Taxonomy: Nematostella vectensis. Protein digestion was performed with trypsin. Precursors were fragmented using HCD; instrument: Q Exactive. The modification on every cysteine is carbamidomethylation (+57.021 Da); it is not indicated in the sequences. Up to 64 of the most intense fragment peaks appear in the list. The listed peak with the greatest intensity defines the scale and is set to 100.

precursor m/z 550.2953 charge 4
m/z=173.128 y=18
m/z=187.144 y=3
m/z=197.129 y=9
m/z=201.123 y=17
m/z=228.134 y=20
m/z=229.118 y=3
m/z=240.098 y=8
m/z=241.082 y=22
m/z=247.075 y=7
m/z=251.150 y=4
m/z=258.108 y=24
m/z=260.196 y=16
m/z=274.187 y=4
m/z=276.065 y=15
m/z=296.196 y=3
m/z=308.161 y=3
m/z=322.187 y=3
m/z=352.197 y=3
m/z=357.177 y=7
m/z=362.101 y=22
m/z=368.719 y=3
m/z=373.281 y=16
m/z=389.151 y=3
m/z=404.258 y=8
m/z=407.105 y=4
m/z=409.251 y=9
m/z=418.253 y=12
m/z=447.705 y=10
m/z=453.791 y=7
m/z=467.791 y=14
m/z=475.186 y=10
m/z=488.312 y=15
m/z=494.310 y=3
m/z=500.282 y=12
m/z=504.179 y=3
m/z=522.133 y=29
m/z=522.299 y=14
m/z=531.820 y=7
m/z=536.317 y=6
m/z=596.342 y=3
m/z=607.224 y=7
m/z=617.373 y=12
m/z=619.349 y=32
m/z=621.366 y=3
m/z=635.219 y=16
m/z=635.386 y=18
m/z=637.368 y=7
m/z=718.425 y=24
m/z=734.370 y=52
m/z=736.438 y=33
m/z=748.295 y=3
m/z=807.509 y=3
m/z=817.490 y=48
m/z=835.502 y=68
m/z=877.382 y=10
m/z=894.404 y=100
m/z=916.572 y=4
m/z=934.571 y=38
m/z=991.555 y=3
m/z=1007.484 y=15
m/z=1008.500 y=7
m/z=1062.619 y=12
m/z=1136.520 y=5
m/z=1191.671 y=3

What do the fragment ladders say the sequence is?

With a charge of 4+, the precursor at m/z 550.2953 amounts to 2197.152 Da as a neutral molecule.

y series (read from the C-terminus; start 19.018, water plus a proton):
y2 260.196: +241.178 = a gap that may be K + L/I (this step gives no order)
y3 373.281: +113.085 = L/I
y4 488.312: +115.031 = D
y5 619.349: +131.037 = M
y6 734.370: +115.021 = D
y7 894.404: +160.034 = C(+57.02)
y8 1007.484: +113.080 = L/I
y9 1136.520: +129.036 = E
Final y -> MH+: 1061.64 = an unread stretch

In the b series, reading runs from the N-terminus and begins at a proton (1.007):
b2 201.123: +200.116 = a gap that may be L/I + S, or T + V (this step gives no order)
b ion 522.299: +321.176 = an unread stretch
b ion 635.386: +113.087 = L/I
b ion 736.438: +101.052 = T
b ion 835.502: +99.064 = V
b ion 934.571: +99.069 = V
b ion 1062.619: +128.048 = Q
b ion 1191.671: +129.052 = E

What the steps support is (200.116 Da)(321.176 Da)LTVVQELCDMDL(241.178 Da); they leave the rest open. Each L may be isoleucine.

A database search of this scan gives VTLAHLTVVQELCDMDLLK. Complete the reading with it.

Gap 200.116 -> VT (200.116)
Gap 321.176 -> LAH (321.180)
Gap 241.178 -> LK (241.179)
Its calculated mass is 2197.149 Da, and the precursor gives 2197.152.

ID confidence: 99%
Annotation: [(173.13, "a2"), (187.14, "y3++"), (201.12, "b2"), (228.13, "VQ internal"), (229.12, "DL internal"), (240.10, "QE-H2O internal"), (247.08, "DM internal"), (251.15, "HL internal"), (258.11, "QE internal"), (260.20, "y2"), (276.07, "CD internal"), (296.20, "b3-H2O"), (322.19, "LAH internal"), (352.20, "HLT internal"), (357.18, "VQE internal"), (362.10, "DMD internal"), (368.72, "b7++"), (373.28, "y3"), (389.15, "LCD internal"), (407.11, "CDM internal"), (409.25, "b8-H2O++"), (418.25, "b8++"), (447.71, "y7++"), (467.79, "b9++"), (475.19, "DMDL internal"), (488.31, "y4"), (494.31, "a5"), (522.13, "CDMD internal"), (522.30, "b5"), (531.82, "b10++"), (596.34, "b11++"), (617.37, "b6-H2O"), (619.35, "y5"), (635.39, "b6"), (718.43, "b7-H2O"), (734.37, "y6"), (736.44, "b7"), (807.51, "a8"), (817.49, "b8-H2O"), (835.50, "b8"), (877.38, "y7-NH3"), (894.40, "y7"), (916.57, "b9-H2O"), (934.57, "b9"), (1007.48, "y8"), (1062.62, "b10"), (1136.52, "y9"), (1191.67, "b11")]